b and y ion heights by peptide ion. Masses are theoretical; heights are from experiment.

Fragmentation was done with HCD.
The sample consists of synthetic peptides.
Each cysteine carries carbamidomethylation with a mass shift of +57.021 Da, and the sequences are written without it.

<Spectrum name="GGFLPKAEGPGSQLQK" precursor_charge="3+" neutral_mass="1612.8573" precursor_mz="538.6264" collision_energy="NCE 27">
<x>115.050 147.113 262.119 275.171 302.177 375.203 379.214 388.255 407.725 429.229 472.246 472.255 477.756 506.267 516.314 549.783 571.812 600.350 603.346 613.812 620.338 660.367 670.354 671.388 676.880 734.383 750.414 757.420 778.925 800.430 814.442 857.452 943.484 1011.526 1014.521 1098.558 1142.616 1226.616 1239.669</x>
<rel_int>0.01 0.03 0.24 0.01 0.01 0.04 0.15 0.02 0.05 0.01 0.01 0.01 0.01 0.01 0.01 0.01 0.04 0.01 0.03 0.01 1.00 0.08 0.01 0.01 0.19 0.01 0.04 0.05 0.01 0.04 0.05 0.06 0.02 0.01 0.05 0.01 0.01 0.01 0.01</rel_int>
<ion>"b2" "y1" "b3" "y2" "y5(2+)" "b4" "y7(2+)" "y3" "y8(2+)" "b9(2+)" "y9(2+)" "b5" "b10(2+)" "b11(2+)" "y4" "b12(2+)" "y11(2+)" "b6" "y5" "b13(2+)" "y12(2+)" "y6" "b14(2+)" "b7" "y13(2+)" "b15(2+)" "y14(2+)" "y7" "y15(2+)" "b8" "y8" "b9" "y9" "b11" "y10" "b12" "y11" "b13" "y12"</ion>
</Spectrum>

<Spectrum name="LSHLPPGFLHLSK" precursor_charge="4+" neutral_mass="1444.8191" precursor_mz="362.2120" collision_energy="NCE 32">
<x>147.113 162.101 169.595 201.123 226.137 234.145 242.648 274.663 299.190 300.176 332.527 338.182 347.229 372.724 401.235 415.908 425.235 444.919 449.761 451.266 484.288 498.287 548.319 550.306 597.372 744.440 801.462 849.462 898.515</x>
<rel_int>0.13 0.02 0.01 0.02 0.01 0.26 0.07 0.01 0.04 0.02 0.02 1.00 0.19 0.03 0.06 0.01 0.02 0.01 0.28 0.17 0.28 0.17 0.03 0.01 0.16 0.06 0.20 0.03 0.14</rel_int>
<ion>"y1" "y4(3+)" "b3(2+)" "b2" "b4(2+)" "y2" "y4(2+)" "b5(2+)" "y5(2+)" "y8(3+)" "y9(3+)" "b3" "y3" "y6(2+)" "y7(2+)" "y11(3+)" "b8(2+)" "y12(3+)" "y8(2+)" "b4" "y4" "y9(2+)" "b5" "b10(2+)" "y5" "y6" "y7" "b8" "y8"</ion>
</Spectrum>

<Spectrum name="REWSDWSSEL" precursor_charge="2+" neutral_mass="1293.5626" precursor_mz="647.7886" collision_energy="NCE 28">
<x>132.102 261.145 286.151 348.177 430.688 435.209 472.230 559.262 621.288 674.289 860.369 947.401 1034.433 1163.475</x>
<rel_int>0.35 0.12 0.07 0.11 0.09 0.08 0.09 0.09 0.05 1.00 0.75 0.85 0.75 0.70</rel_int>
<ion>"y1" "y2" "b2" "y3" "b6(2+)" "y4" "b3" "b4" "y5" "b5" "b6" "b7" "b8" "b9"</ion>
</Spectrum>

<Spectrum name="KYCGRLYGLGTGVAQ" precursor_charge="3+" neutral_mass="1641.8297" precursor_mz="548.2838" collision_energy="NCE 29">
<x>147.076 218.114 292.166 374.203 452.196 471.237 499.747 532.273 556.289 584.800 635.324 663.835 665.319 676.343 713.369 748.888 778.403 941.466 998.488 1111.572 1168.593 1269.641 1326.662</x>
<rel_int>1.00 0.63 0.02 0.01 0.01 0.01 0.02 0.01 0.06 0.05 0.15 0.87 0.01 0.01 0.81 0.48 0.02 0.03 0.01 0.03 0.01 0.01 0.05</rel_int>
<ion>"y1" "y2" "b2" "y4" "b3" "b7(2+)" "b8(2+)" "y6" "b9(2+)" "b10(2+)" "b11(2+)" "b12(2+)" "b5" "y13(2+)" "b13(2+)" "b14(2+)" "b6" "b7" "b8" "b9" "b10" "b11" "b12"</ion>
</Spectrum>

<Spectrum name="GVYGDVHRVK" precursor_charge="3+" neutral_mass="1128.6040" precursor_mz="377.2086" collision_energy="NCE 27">
<x>147.113 157.097 246.181 270.174 319.708 364.672 377.222 402.282 405.733 487.264 536.799 539.341 638.410 728.336 753.437 810.458</x>
<rel_int>0.03 0.09 0.01 0.03 0.10 0.02 0.07 0.05 0.29 1.00 0.01 0.15 0.06 0.03 0.04 0.08</rel_int>
<ion>"y1" "b2" "y2" "y4(2+)" "y5(2+)" "b7(2+)" "y6(2+)" "y3" "y7(2+)" "y8(2+)" "y9(2+)" "y4" "y5" "b7" "y6" "y7"</ion>
</Spectrum>

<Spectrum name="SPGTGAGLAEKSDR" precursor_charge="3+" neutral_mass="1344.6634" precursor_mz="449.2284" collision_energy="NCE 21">
<x>175.119 185.092 242.114 253.140 317.661 343.161 353.180 377.178 400.183 409.722 438.233 471.220 473.751 502.262 505.273 528.241 552.786 581.297 586.283 629.823 634.315 641.325 705.353 712.362 818.437 841.405 875.458</x>
<rel_int>0.03 0.17 0.04 0.01 0.01 0.05 0.02 0.03 0.01 0.01 0.03 0.01 0.04 0.28 0.02 0.01 0.16 1.00 0.03 0.08 0.02 0.01 0.03 0.01 0.01 0.01 0.01</rel_int>
<ion>"y1" "b2" "b3" "y4(2+)" "y5(2+)" "b4" "y6(2+)" "y3" "b5" "y7(2+)" "y8(2+)" "b6" "y9(2+)" "y10(2+)" "y4" "b7" "y11(2+)" "y12(2+)" "b13(2+)" "y13(2+)" "y5" "b8" "y6" "b9" "y7" "b10" "y8"</ion>
</Spectrum>

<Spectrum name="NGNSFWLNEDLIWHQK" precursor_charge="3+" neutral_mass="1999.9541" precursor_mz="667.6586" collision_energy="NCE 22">
<x>147.113 172.072 275.171 286.115 373.147 591.799 598.310 648.341 711.394 741.380 814.915 858.431 915.452 927.932 943.963</x>
<rel_int>0.12 0.36 0.08 0.17 0.13 0.22 0.27 0.52 0.14 1.00 0.78 0.87 0.29 0.07 0.25</rel_int>
<ion>"y1" "b2" "y2" "b3" "b4" "y9(2+)" "y4" "y10(2+)" "y5" "y11(2+)" "y12(2+)" "y13(2+)" "y14(2+)" "b15(2+)" "y15(2+)"</ion>
</Spectrum>

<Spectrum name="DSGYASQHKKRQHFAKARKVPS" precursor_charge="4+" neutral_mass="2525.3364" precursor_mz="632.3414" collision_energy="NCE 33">
<x>106.050 203.066 203.103 502.306 649.382 678.392 702.071 756.426 775.421 775.433 776.963 804.444</x>
<rel_int>0.06 0.13 0.12 0.04 0.04 0.29 0.78 0.26 1.00 1.00 0.05 0.07</rel_int>
<ion>"y1" "b2" "y2" "y9(2+)" "y16(3+)" "y17(3+)" "y18(3+)" "y19(3+)" "b20(3+)" "y20(3+)" "y13(2+)" "y21(3+)"</ion>
</Spectrum>

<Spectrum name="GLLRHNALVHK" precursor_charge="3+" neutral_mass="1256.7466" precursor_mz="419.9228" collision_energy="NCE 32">
<x>147.113 171.113 284.172 289.182 346.204 381.722 383.240 409.735 438.264 440.298 487.786 487.798 496.324 544.328 567.361 577.357 681.404 691.400 762.437 818.463 875.521 974.589</x>
<rel_int>0.49 0.16 0.73 0.21 0.79 1.00 0.24 0.07 0.26 0.44 0.15 0.15 0.23 0.54 0.19 0.55 0.09 0.27 0.18 0.06 0.29 0.39</rel_int>
<ion>"y1" "b2" "y2" "b5(2+)" "b6(2+)" "b7(2+)" "y3" "y7(2+)" "b8(2+)" "b4" "y8(2+)" "b9(2+)" "y4" "y9(2+)" "y5" "b5" "y6" "b6" "b7" "y7" "b8" "b9"</ion>
</Spectrum>

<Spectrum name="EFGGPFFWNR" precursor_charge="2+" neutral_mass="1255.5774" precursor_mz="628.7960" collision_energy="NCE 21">
<x>175.119 277.118 289.162 334.140 391.161 433.719 462.230 475.241 490.741 564.275 622.310 635.282 769.378 782.351 866.431 923.452 968.430 980.474 1082.473 1127.542</x>
<rel_int>0.12 0.23 0.38 0.05 0.08 0.73 0.20 1.00 0.29 0.11 0.84 0.04 0.13 0.06 0.54 0.16 0.03 0.70 0.01 0.01</rel_int>
<ion>"y1" "b2" "y2" "b3" "b4" "y6(2+)" "y7(2+)" "y3" "y8(2+)" "y9(2+)" "y4" "b6" "y5" "b7" "y6" "y7" "b8" "y8" "b9" "y9"</ion>
</Spectrum>

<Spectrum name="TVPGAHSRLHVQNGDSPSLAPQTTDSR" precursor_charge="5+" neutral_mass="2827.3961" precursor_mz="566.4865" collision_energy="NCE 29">
<x>175.119 201.123 262.151 298.176 354.170 377.178 402.696 438.215 478.226 552.945 579.273 585.296 630.315 650.326 707.332 785.398 804.385 828.914 875.422 877.440 920.956</x>
<rel_int>0.03 0.41 0.32 0.01 0.01 0.02 1.00 0.08 0.07 0.02 0.31 0.03 0.01 0.02 0.15 0.02 0.74 0.07 0.05 0.10 0.08</rel_int>
<ion>"y1" "b2" "y2" "b3" "y6(2+)" "y3" "y7(2+)" "y8(2+)" "y4" "b16(3+)" "y5" "b17(3+)" "y12(2+)" "b7" "y6" "b15(2+)" "y7" "b16(2+)" "y8" "b17(2+)" "b18(2+)"</ion>
</Spectrum>

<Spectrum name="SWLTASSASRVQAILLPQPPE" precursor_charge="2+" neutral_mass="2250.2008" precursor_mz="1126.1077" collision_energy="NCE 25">
<x>245.113 274.119 342.166 567.277 673.347 680.361 729.889 786.431 955.528 1004.055 1274.649 1345.686 1458.770 1571.854 1684.938 1910.049</x>
<rel_int>0.09 0.02 1.00 0.24 0.02 0.09 0.03 0.02 0.02 0.02 0.03 0.02 0.09 0.09 0.34 0.15</rel_int>
<ion>"y2" "b2" "y3" "y5" "b13(2+)" "y6" "b14(2+)" "b15(2+)" "b18(2+)" "b19(2+)" "b12" "b13" "b14" "b15" "b16" "b18"</ion>
</Spectrum>

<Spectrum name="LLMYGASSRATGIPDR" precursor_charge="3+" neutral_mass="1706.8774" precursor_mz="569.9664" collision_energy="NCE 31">
<x>175.119 227.175 290.146 358.216 387.199 443.249 486.765 521.279 530.281 557.304 565.799 594.310 675.842 729.389 741.362 797.904</x>
<rel_int>0.14 0.26 0.01 0.03 0.04 0.01 0.02 0.01 0.05 0.02 0.06 0.45 0.62 0.07 1.00 0.15</rel_int>
<ion>"y1" "b2" "y2" "b3" "y3" "y8(2+)" "y9(2+)" "b4" "y10(2+)" "y5" "y11(2+)" "y12(2+)" "y13(2+)" "y7" "y14(2+)" "y15(2+)"</ion>
</Spectrum>

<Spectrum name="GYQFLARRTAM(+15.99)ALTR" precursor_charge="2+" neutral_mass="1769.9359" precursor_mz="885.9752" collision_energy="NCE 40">
<x>175.119 221.092 276.167 349.151 389.251 460.288 496.219 496.775 609.303 680.340 711.904 775.933 836.441 857.464 992.542 1550.858</x>
<rel_int>1.00 0.24 0.12 0.65 0.10 0.26 0.24 0.04 0.08 0.05 0.05 0.93 0.44 0.06 0.12 0.05</rel_int>
<ion>"y1" "b2" "y2" "b3" "y3" "y4" "b4" "b8(2+)" "b5" "b6" "y12(2+)" "y13(2+)" "b7" "y14(2+)" "b8" "y13"</ion>
</Spectrum>